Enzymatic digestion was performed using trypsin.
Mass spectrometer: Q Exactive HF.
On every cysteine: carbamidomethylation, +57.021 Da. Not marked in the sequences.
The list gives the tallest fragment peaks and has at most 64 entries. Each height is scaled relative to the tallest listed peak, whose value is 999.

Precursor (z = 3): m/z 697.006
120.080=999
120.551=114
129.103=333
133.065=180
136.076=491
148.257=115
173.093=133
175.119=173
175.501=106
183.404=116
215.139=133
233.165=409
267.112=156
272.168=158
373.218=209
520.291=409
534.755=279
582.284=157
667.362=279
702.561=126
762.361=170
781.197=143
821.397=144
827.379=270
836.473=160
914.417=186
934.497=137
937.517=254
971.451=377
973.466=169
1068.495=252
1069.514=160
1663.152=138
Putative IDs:
#1 LFFFHELSPGSCFFTPR 0.99
Mods: only the fixed ones; Neutral mass: 2087.996 Da
Fragment annotation:
120.08	imm F
175.12	y1
233.17	a2
267.11	internal HE
272.17	y2
373.22	y3
520.29	y4
534.76	y9^2
667.36	y5
821.40	b6
827.38	y6
914.42	y7
934.50	b7
971.45	y8
1068.50	y9